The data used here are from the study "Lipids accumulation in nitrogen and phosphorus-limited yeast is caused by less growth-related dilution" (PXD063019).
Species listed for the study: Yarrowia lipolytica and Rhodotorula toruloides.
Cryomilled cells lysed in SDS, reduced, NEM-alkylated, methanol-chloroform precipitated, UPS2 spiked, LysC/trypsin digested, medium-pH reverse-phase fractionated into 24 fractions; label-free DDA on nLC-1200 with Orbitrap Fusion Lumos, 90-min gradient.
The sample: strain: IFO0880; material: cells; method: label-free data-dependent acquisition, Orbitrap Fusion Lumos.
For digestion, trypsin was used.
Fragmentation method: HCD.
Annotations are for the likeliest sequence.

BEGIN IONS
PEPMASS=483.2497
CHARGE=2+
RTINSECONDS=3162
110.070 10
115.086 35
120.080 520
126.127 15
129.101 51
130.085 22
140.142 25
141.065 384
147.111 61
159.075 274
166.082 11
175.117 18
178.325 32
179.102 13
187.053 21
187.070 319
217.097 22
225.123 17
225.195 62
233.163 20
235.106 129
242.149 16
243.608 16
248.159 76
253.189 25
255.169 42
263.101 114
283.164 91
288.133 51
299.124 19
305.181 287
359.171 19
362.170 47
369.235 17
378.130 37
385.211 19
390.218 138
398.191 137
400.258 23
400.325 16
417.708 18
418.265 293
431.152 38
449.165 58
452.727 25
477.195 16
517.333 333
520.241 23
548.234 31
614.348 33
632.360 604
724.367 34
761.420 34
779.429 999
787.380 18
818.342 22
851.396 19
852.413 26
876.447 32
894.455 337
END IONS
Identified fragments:
147.111 → y1 +K
248.159 → y2 +T
305.181 → y3 +G
418.265 → y4 +L
517.333 → y5 +V
632.360 → y6 +D
779.429 → y7 +F
390.218 → y7²⁺
894.455 → y8 +D
187.070 → b2 +AD
449.165 → b4 +FD
548.234 → b5 +V
129.101 → y1-H2O
130.085 → y1-NH3
400.258 → y4-H2O
614.348 → y6-H2O
761.420 → y7-H2O
876.447 → y8-H2O
431.152 → b4-H2O
159.075 → a2
520.241 → a5
235.106 → int. DF-CO
263.101 → int. DF
362.170 → int. FDV
378.130 → int. DFD
477.195 → int. DFDV
120.080 → imm(F)
Proposed peptide: ADFDVLGTK
Posterior probability: 99%
Elemental formula: C43H68N10O15; Precursor mass error: -1.8 ppm; Explained intensity: 79%; Order taken from the database: none